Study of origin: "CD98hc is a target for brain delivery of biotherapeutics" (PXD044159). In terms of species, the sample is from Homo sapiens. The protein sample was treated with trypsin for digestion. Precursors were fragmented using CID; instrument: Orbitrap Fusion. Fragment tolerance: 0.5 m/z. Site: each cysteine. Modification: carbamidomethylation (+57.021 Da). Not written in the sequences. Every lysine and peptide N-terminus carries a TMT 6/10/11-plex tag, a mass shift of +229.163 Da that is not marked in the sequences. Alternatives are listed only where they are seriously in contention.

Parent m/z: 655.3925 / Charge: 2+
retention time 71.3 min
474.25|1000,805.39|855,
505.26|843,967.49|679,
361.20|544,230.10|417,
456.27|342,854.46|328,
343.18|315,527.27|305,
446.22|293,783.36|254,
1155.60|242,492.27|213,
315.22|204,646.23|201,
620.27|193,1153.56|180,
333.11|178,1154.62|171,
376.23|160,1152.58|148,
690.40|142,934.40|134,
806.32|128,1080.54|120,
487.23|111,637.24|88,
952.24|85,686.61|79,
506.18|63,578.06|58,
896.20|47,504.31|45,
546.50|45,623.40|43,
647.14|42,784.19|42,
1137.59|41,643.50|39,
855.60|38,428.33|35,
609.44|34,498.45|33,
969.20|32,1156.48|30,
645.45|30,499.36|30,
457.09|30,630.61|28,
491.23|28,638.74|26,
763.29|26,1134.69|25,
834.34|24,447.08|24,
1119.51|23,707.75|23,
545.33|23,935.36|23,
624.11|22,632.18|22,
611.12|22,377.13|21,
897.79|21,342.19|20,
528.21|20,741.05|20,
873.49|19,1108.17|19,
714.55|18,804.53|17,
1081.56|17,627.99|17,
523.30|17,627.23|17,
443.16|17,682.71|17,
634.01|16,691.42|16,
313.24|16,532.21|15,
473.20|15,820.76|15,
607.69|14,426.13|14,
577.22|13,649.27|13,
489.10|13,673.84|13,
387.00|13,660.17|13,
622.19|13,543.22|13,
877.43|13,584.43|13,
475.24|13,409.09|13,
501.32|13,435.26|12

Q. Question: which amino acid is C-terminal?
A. Lysine, written K.

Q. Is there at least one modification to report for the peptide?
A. No modifications to list.

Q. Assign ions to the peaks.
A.
a1: 315.22
b1: 343.18
y1: 376.23
y1 isotope: 377.13
a2: 428.33
b2: 456.27
b2 isotope: 457.09
y2-H2O: 487.23
y2: 505.26
y2 isotope: 506.18
b3: 527.27
b3 isotope: 528.21
y3: 620.27
precursor-H2O++: 646.23
b4: 690.40
b4 isotope: 691.42
y4: 783.36
y4 isotope: 784.19
b5: 805.39
b5 isotope: 806.32
y5: 854.46
y5 isotope: 855.60
b6: 934.40
b6 isotope: 935.36
y6: 967.49

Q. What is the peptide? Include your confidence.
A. ILAYDEK, 0.99

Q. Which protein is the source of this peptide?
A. A-type potassium channel modulatory protein DPP6 (DPP6, P42658), residues 490 to 496.